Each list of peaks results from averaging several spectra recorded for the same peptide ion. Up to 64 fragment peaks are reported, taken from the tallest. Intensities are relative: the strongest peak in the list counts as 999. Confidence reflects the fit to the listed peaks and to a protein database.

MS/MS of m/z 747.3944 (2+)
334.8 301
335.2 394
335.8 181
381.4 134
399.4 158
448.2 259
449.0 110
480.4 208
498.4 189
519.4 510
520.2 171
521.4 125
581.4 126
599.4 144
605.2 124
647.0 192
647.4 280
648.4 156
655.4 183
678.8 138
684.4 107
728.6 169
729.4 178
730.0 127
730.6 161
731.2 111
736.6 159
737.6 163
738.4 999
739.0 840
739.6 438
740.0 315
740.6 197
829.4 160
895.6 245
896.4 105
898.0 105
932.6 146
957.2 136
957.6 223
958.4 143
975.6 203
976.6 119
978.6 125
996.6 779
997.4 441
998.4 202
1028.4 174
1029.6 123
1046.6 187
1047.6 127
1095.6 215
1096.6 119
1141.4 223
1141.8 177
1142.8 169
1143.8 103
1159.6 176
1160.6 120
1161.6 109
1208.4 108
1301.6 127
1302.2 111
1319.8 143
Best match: LATLVTM(+15.99)TQALC(+57.02)R 99%
PTMs: oxidation on M7 and carbamidomethylation on C12
Chemical formula: C62H112N18O20S2
Calculated monoisotopic mass: 1492.7742 Da
Explained intensity: 52%
Peak identities:
m/z 738.4: precursor-H2O++
m/z 996.6: y8
m/z 519.4: y4
m/z 997.4: y8 M+1
m/z 335.2: y2
m/z 647.4: y5
m/z 448.2: y3
m/z 895.6: y7
m/z 957.6: b9-H2O
m/z 1095.6: y9
m/z 480.4: b5-H2O
m/z 975.6: b9
m/z 498.4: b5
m/z 1046.6: b10
m/z 655.4: y11++
m/z 1159.6: b11
m/z 399.4: b4
m/z 648.4: y5 M+1
m/z 599.4: b6
m/z 1319.8: b12
m/z 958.4: b9-H2O M+1
m/z 381.4: b4-H2O
m/z 1047.6: b10 M+1
m/z 581.4: b6-H2O
m/z 1160.6: b11 M+1
m/z 976.6: b9 M+1
m/z 1096.6: y9 M+1
m/z 896.4: y7 M+1

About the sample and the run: Sample species: Danio rerio. Frag. method: CID. Fragment tolerance: 0.5 m/z.